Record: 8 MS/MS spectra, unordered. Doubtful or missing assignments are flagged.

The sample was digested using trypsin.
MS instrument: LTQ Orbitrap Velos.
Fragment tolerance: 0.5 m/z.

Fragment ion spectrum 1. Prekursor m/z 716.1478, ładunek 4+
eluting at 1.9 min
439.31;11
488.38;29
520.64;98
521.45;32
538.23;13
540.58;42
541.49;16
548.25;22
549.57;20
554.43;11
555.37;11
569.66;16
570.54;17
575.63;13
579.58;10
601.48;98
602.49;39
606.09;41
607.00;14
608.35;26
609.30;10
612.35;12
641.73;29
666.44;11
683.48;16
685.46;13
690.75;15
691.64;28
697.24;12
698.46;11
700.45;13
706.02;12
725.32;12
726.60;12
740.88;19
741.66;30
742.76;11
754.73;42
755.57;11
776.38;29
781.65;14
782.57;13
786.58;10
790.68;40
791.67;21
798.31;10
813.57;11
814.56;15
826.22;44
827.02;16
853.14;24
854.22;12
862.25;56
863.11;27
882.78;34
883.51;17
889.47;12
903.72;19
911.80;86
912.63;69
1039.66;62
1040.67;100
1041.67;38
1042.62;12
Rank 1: AQ(deam)ILQQAGTSVLAQANQVPQNVLSLLR
Match confidence: 40%
Other candidates: AQILQ(deam)QAGTSVLAQANQVPQNVLSLLR [30%]; AQILQQ(deam)AGTSVLAQANQVPQNVLSLLR [20%]
Same sequence; the site is what is uncertain.
Assigned peaks for the leading candidate:
439.31;11 = unassigned
488.38;29 = y_4
520.64;98 = unassigned
521.45;32 = unassigned
538.23;13 = unassigned
540.58;42 = unassigned
541.49;16 = unassigned
548.25;22 = unassigned
549.57;20 = unassigned
554.43;11 = unassigned
555.37;11 = b_5
569.66;16 = unassigned
570.54;17 = unassigned
575.63;13 = unassigned
579.58;10 = unassigned
601.48;98 = y_5
602.49;39 = y_5 isotope
606.09;41 = unassigned
607.00;14 = unassigned
608.35;26 = unassigned
609.30;10 = unassigned
612.35;12 = unassigned
641.73;29 = unassigned
666.44;11 = b_6-NH3
683.48;16 = b_6
685.46;13 = unassigned
690.75;15 = unassigned
691.64;28 = unassigned
697.24;12 = unassigned
698.46;11 = unassigned
700.45;13 = y_6
706.02;12 = b_14^2+
725.32;12 = unassigned
726.60;12 = y_13^2+
740.88;19 = unassigned
741.66;30 = b_15^2+
742.76;11 = unassigned
754.73;42 = unassigned
755.57;11 = unassigned
776.38;29 = unassigned
781.65;14 = unassigned
782.57;13 = unassigned
786.58;10 = unassigned
790.68;40 = y_14^2+
791.67;21 = unassigned
798.31;10 = unassigned
813.57;11 = unassigned
814.56;15 = y_7
826.22;44 = y_15^2+
827.02;16 = unassigned
853.14;24 = unassigned
854.22;12 = unassigned
862.25;56 = unassigned
863.11;27 = unassigned
882.78;34 = y_16^2+
883.51;17 = unassigned
889.47;12 = unassigned
903.72;19 = unassigned
911.80;86 = unassigned
912.63;69 = unassigned
1039.66;62 = y_9
1040.67;100 = unassigned
1041.67;38 = unassigned
1042.62;12 = unassigned

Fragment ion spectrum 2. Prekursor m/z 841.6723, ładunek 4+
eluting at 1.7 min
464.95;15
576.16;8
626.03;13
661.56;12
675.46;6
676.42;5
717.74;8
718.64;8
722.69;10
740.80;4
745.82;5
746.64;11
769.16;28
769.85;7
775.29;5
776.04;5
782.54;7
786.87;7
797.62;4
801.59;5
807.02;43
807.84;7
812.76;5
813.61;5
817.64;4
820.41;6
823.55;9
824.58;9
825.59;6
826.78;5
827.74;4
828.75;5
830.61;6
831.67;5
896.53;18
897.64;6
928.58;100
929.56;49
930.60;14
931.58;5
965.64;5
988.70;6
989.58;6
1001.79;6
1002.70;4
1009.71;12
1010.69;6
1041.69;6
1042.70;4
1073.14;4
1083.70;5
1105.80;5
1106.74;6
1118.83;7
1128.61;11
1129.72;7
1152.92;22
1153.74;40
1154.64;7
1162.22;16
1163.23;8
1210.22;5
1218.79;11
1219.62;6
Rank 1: HHQTYVNNANAALEN(deam)LPEFASLPVEELITK
Match confidence: 45%
Other candidates: HHQTYVN(deam)NANAALENLPEFASLPVEELITK [10%]; HHQTYVNNAN(deam)AALENLPEFASLPVEELITK [10%]; HHQTYVNN(deam)ANAALENLPEFASLPVEELITK [10%]
Same sequence; the site is what is uncertain.
Assigned peaks for the leading candidate:
464.95;15 = y_8^2+
576.16;8 = unassigned
626.03;13 = b_11^2+
661.56;12 = b_12^2+
675.46;6 = unassigned
676.42;5 = unassigned
717.74;8 = unassigned
718.64;8 = unassigned
722.69;10 = b_19^3+
740.80;4 = unassigned
745.82;5 = unassigned
746.64;11 = unassigned
769.16;28 = unassigned
769.85;7 = unassigned
775.29;5 = unassigned
776.04;5 = unassigned
782.54;7 = unassigned
786.87;7 = unassigned
797.62;4 = unassigned
801.59;5 = unassigned
807.02;43 = unassigned
807.84;7 = unassigned
812.76;5 = unassigned
813.61;5 = unassigned
817.64;4 = unassigned
820.41;6 = unassigned
823.55;9 = unassigned
824.58;9 = unassigned
825.59;6 = unassigned
826.78;5 = unassigned
827.74;4 = unassigned
828.75;5 = unassigned
830.61;6 = unassigned
831.67;5 = unassigned
896.53;18 = b_16^2+
897.64;6 = unassigned
928.58;100 = y_8
929.56;49 = y_8 isotope
930.60;14 = unassigned
931.58;5 = unassigned
965.64;5 = y_17^2+
988.70;6 = unassigned
989.58;6 = unassigned
1001.79;6 = unassigned
1002.70;4 = unassigned
1009.71;12 = b_18^2+
1010.69;6 = unassigned
1041.69;6 = y_9
1042.70;4 = y_9 isotope
1073.14;4 = unassigned
1083.70;5 = unassigned
1105.80;5 = unassigned
1106.74;6 = unassigned
1118.83;7 = unassigned
1128.61;11 = y_10
1129.72;7 = y_10 isotope
1152.92;22 = unassigned
1153.74;40 = unassigned
1154.64;7 = unassigned
1162.22;16 = b_21^2+
1163.23;8 = unassigned
1210.22;5 = unassigned
1218.79;11 = b_22^2+
1219.62;6 = unassigned

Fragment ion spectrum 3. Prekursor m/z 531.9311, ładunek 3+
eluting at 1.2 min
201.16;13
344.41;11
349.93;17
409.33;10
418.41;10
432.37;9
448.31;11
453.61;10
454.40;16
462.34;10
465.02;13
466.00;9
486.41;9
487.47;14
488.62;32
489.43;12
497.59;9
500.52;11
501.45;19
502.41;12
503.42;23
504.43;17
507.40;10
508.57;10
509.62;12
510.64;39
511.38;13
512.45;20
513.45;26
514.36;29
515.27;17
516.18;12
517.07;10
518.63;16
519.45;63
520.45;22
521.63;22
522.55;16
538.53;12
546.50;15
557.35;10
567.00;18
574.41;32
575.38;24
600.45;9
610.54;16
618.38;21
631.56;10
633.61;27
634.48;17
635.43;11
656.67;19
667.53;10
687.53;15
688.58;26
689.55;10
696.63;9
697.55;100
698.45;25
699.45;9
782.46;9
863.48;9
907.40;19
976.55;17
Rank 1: TVPM(ox)FN(deam)EALAELNK
Match confidence: 65%
Other candidates: TVP(ox)MFN(deam)EALAELNK [10%]
Same sequence; the site is what is uncertain.
Assigned peaks for the leading candidate:
201.16;13 = b_2
344.41;11 = unassigned
349.93;17 = unassigned
409.33;10 = unassigned
418.41;10 = unassigned
432.37;9 = unassigned
448.31;11 = unassigned
453.61;10 = unassigned
454.40;16 = b_8^2+
462.34;10 = unassigned
465.02;13 = unassigned
466.00;9 = unassigned
486.41;9 = unassigned
487.47;14 = unassigned
488.62;32 = unassigned
489.43;12 = unassigned
497.59;9 = unassigned
500.52;11 = unassigned
501.45;19 = unassigned
502.41;12 = unassigned
503.42;23 = y_4
504.43;17 = unassigned
507.40;10 = unassigned
508.57;10 = unassigned
509.62;12 = unassigned
510.64;39 = b_9^2+
511.38;13 = unassigned
512.45;20 = unassigned
513.45;26 = unassigned
514.36;29 = unassigned
515.27;17 = unassigned
516.18;12 = unassigned
517.07;10 = unassigned
518.63;16 = unassigned
519.45;63 = unassigned
520.45;22 = unassigned
521.63;22 = unassigned
522.55;16 = unassigned
538.53;12 = unassigned
546.50;15 = b_10^2+
557.35;10 = unassigned
567.00;18 = unassigned
574.41;32 = y_5
575.38;24 = unassigned
600.45;9 = unassigned
610.54;16 = unassigned
618.38;21 = unassigned
631.56;10 = unassigned
633.61;27 = unassigned
634.48;17 = unassigned
635.43;11 = unassigned
656.67;19 = unassigned
667.53;10 = b_12^2+
687.53;15 = y_6
688.58;26 = unassigned
689.55;10 = unassigned
696.63;9 = unassigned
697.55;100 = y_12^2+
698.45;25 = unassigned
699.45;9 = unassigned
782.46;9 = unassigned
863.48;9 = unassigned
907.40;19 = b_8
976.55;17 = unassigned

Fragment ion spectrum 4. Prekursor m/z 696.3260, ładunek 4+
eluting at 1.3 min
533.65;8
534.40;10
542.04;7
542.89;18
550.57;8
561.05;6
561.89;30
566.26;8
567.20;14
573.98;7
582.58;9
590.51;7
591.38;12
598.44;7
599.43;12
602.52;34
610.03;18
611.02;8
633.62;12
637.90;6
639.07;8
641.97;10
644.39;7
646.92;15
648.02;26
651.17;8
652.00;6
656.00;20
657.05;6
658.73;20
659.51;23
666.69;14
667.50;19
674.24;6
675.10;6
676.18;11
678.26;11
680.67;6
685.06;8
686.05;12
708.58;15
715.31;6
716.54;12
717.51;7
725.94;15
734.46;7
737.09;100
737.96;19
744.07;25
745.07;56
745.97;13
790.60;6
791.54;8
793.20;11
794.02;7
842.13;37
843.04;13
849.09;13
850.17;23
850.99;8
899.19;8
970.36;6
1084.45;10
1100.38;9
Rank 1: YRYEQDDNP(ox)LGVIGSFTYTEKDR
Match confidence: 25%
Assigned peaks:
533.65;8 = unassigned
534.40;10 = unassigned
542.04;7 = unassigned
542.89;18 = b_8^2+
550.57;8 = unassigned
561.05;6 = unassigned
561.89;30 = unassigned
566.26;8 = unassigned
567.20;14 = y_15^3+
573.98;7 = unassigned
582.58;9 = unassigned
590.51;7 = unassigned
591.38;12 = unassigned
598.44;7 = unassigned
599.43;12 = unassigned
602.52;34 = y_10^2+
610.03;18 = unassigned
611.02;8 = unassigned
633.62;12 = unassigned
637.90;6 = unassigned
639.07;8 = unassigned
641.97;10 = unassigned
644.39;7 = unassigned
646.92;15 = unassigned
648.02;26 = unassigned
651.17;8 = unassigned
652.00;6 = unassigned
656.00;20 = b_10^2+
657.05;6 = unassigned
658.73;20 = y_11^2+
659.51;23 = unassigned
666.69;14 = unassigned
667.50;19 = unassigned
674.24;6 = unassigned
675.10;6 = unassigned
676.18;11 = unassigned
678.26;11 = unassigned
680.67;6 = unassigned
685.06;8 = unassigned
686.05;12 = unassigned
708.58;15 = y_12^2+
715.31;6 = unassigned
716.54;12 = unassigned
717.51;7 = unassigned
725.94;15 = unassigned
734.46;7 = unassigned
737.09;100 = y_13^2+
737.96;19 = unassigned
744.07;25 = unassigned
745.07;56 = unassigned
745.97;13 = unassigned
790.60;6 = b_13^2+
791.54;8 = unassigned
793.20;11 = unassigned
794.02;7 = unassigned
842.13;37 = unassigned
843.04;13 = unassigned
849.09;13 = unassigned
850.17;23 = y_15^2+
850.99;8 = unassigned
899.19;8 = unassigned
970.36;6 = b_7
1084.45;10 = b_8
1100.38;9 = unassigned

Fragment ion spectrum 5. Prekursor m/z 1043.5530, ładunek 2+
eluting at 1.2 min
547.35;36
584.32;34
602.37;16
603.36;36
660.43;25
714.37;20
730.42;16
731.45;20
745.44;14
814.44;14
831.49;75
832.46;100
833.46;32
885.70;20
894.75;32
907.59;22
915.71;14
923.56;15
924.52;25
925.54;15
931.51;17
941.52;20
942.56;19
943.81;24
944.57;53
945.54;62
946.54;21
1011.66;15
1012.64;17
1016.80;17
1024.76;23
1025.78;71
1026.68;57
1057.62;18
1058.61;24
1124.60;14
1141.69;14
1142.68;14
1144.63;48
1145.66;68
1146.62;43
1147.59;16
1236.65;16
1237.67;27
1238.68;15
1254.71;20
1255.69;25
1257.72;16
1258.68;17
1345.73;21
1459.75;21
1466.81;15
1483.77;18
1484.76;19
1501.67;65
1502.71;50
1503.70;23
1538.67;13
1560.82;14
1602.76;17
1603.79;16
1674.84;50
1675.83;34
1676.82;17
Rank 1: AQVINTNSLSLITQNN(deam)INK
Match confidence: 25%
Other candidates: AQVINTNSLSLITQNNIN(deam)K [20%]; AQVINTNSLSLITQ(deam)NNINK [20%]; AQVINTNSLSLITQN(deam)NINK [20%]
Same sequence; the site is what is uncertain.
Assigned peaks for the leading candidate:
547.35;36 = unassigned
584.32;34 = unassigned
602.37;16 = unassigned
603.36;36 = y_5
660.43;25 = unassigned
714.37;20 = y_6-NH3
730.42;16 = y_13^2+
731.45;20 = y_6
745.44;14 = unassigned
814.44;14 = y_7-H2O
831.49;75 = unassigned
832.46;100 = y_7
833.46;32 = y_7 isotope
885.70;20 = unassigned
894.75;32 = y_16^2+
907.59;22 = unassigned
915.71;14 = unassigned
923.56;15 = b_9-H2O
924.52;25 = b_9-NH3
925.54;15 = b_9-NH3 isotope
931.51;17 = unassigned
941.52;20 = b_9
942.56;19 = unassigned
943.81;24 = unassigned
944.57;53 = unassigned
945.54;62 = y_8
946.54;21 = y_8 isotope
1011.66;15 = unassigned
1012.64;17 = unassigned
1016.80;17 = unassigned
1024.76;23 = unassigned
1025.78;71 = unassigned
1026.68;57 = unassigned
1057.62;18 = unassigned
1058.61;24 = y_9
1124.60;14 = b_11-NH3
1141.69;14 = b_11
1142.68;14 = unassigned
1144.63;48 = unassigned
1145.66;68 = y_10
1146.62;43 = y_10 isotope
1147.59;16 = unassigned
1236.65;16 = b_12-H2O
1237.67;27 = b_12-NH3
1238.68;15 = b_12-NH3 isotope
1254.71;20 = b_12
1255.69;25 = unassigned
1257.72;16 = unassigned
1258.68;17 = y_11
1345.73;21 = y_12
1459.75;21 = y_13
1466.81;15 = b_14-NH3
1483.77;18 = b_14
1484.76;19 = b_14 isotope
1501.67;65 = unassigned
1502.71;50 = unassigned
1503.70;23 = unassigned
1538.67;13 = unassigned
1560.82;14 = y_14
1602.76;17 = unassigned
1603.79;16 = unassigned
1674.84;50 = y_15
1675.83;34 = y_15 isotope
1676.82;17 = unassigned

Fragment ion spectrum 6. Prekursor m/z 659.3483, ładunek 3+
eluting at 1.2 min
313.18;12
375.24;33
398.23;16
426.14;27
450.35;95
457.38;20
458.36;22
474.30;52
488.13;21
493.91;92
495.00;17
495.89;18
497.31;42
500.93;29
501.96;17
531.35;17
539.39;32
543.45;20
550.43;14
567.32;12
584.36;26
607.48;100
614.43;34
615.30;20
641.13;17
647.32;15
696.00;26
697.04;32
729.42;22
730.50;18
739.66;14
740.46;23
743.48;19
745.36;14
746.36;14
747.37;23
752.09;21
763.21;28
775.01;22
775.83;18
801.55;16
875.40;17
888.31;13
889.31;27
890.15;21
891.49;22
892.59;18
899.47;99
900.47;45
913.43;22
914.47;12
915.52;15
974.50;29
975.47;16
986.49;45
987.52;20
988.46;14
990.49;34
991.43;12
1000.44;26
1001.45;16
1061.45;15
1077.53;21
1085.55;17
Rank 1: none found

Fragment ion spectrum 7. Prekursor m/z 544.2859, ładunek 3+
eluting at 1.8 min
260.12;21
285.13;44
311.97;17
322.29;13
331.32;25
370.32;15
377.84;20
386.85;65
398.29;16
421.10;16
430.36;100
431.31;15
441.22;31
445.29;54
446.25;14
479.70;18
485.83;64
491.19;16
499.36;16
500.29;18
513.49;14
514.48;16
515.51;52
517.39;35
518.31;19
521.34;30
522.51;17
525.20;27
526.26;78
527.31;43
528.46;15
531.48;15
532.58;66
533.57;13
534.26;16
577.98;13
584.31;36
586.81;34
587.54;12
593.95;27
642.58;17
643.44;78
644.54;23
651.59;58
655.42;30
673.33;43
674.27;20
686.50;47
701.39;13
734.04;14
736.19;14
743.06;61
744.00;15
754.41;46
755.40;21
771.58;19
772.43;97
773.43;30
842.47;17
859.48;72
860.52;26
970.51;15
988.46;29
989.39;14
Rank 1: ESIEE(me)AVSEVVNALK
Match confidence: 80%
Assigned peaks:
260.12;21 = y_2
285.13;44 = unassigned
311.97;17 = unassigned
322.29;13 = y_6^2+
331.32;25 = y_3
370.32;15 = unassigned
377.84;20 = b_7-H2O^2+ or y_7-H2O^2+
386.85;65 = y_7^2+ or b_7^2+
398.29;16 = unassigned
421.10;16 = unassigned
430.36;100 = b_8^2+ or y_8^2+
431.31;15 = unassigned
441.22;31 = b_4-H2O
445.29;54 = y_4
446.25;14 = y_4 isotope
479.70;18 = unassigned
485.83;64 = b_9-H2O^2+
491.19;16 = unassigned
499.36;16 = unassigned
500.29;18 = unassigned
513.49;14 = unassigned
514.48;16 = unassigned
515.51;52 = y_10^2+
517.39;35 = unassigned
518.31;19 = unassigned
521.34;30 = unassigned
522.51;17 = unassigned
525.20;27 = unassigned
526.26;78 = unassigned
527.31;43 = unassigned
528.46;15 = unassigned
531.48;15 = unassigned
532.58;66 = unassigned
533.57;13 = unassigned
534.26;16 = unassigned
577.98;13 = unassigned
584.31;36 = b_5-H2O
586.81;34 = y_11^2+
587.54;12 = unassigned
593.95;27 = b_11^2+
642.58;17 = unassigned
643.44;78 = y_6
644.54;23 = y_6 isotope
651.59;58 = y_12^2+
655.42;30 = unassigned
673.33;43 = b_6
674.27;20 = b_6 isotope
686.50;47 = b_13^2+
701.39;13 = unassigned
734.04;14 = b_14-H2O^2+
736.19;14 = unassigned
743.06;61 = b_14^2+
744.00;15 = unassigned
754.41;46 = unassigned
755.40;21 = unassigned
771.58;19 = unassigned
772.43;97 = y_7 or b_7
773.43;30 = unassigned
842.47;17 = y_8-NH3
859.48;72 = y_8
860.52;26 = y_8 isotope
970.51;15 = unassigned
988.46;29 = b_9
989.39;14 = b_9 isotope

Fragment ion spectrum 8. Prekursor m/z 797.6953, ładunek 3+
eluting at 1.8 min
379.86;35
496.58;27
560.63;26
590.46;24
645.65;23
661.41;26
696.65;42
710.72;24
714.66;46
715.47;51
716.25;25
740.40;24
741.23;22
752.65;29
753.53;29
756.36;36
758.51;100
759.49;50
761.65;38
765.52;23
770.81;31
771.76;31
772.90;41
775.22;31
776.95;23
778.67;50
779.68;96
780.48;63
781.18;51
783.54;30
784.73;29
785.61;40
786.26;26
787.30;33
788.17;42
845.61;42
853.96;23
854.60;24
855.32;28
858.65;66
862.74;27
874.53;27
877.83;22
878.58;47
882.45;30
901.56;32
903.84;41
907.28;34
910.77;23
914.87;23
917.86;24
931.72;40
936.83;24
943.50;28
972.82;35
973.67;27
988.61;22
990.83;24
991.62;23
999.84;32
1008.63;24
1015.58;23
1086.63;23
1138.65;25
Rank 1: GETQINDQLTGFGQWEYEFK isolated at M+1
Match confidence: 20%
Other candidates: GETQINDQ(deam)LTGFGQWEYEFK [10%]; GETQIN(deam)DQLTGFGQWEYEFK [10%]
Assigned peaks for the leading candidate:
379.86;35 = unassigned
496.58;27 = unassigned
560.63;26 = unassigned
590.46;24 = unassigned
645.65;23 = unassigned
661.41;26 = unassigned
696.65;42 = y_11^2+
710.72;24 = unassigned
714.66;46 = unassigned
715.47;51 = y_5
716.25;25 = unassigned
740.40;24 = b_7-H2O
741.23;22 = unassigned
752.65;29 = unassigned
753.53;29 = unassigned
756.36;36 = unassigned
758.51;100 = b_7
759.49;50 = b_7 isotope
761.65;38 = unassigned
765.52;23 = unassigned
770.81;31 = unassigned
771.76;31 = unassigned
772.90;41 = unassigned
775.22;31 = unassigned
776.95;23 = unassigned
778.67;50 = unassigned
779.68;96 = unassigned
780.48;63 = unassigned
781.18;51 = unassigned
783.54;30 = unassigned
784.73;29 = unassigned
785.61;40 = unassigned
786.26;26 = unassigned
787.30;33 = unassigned
788.17;42 = unassigned
845.61;42 = unassigned
853.96;23 = unassigned
854.60;24 = unassigned
855.32;28 = unassigned
858.65;66 = unassigned
862.74;27 = unassigned
874.53;27 = y_14^2+
877.83;22 = unassigned
878.58;47 = unassigned
882.45;30 = unassigned
901.56;32 = y_6
903.84;41 = unassigned
907.28;34 = unassigned
910.77;23 = unassigned
914.87;23 = unassigned
917.86;24 = unassigned
931.72;40 = y_15^2+
936.83;24 = unassigned
943.50;28 = unassigned
972.82;35 = unassigned
973.67;27 = unassigned
988.61;22 = unassigned
990.83;24 = unassigned
991.62;23 = unassigned
999.84;32 = unassigned
1008.63;24 = unassigned
1015.58;23 = unassigned
1086.63;23 = y_8
1138.65;25 = unassigned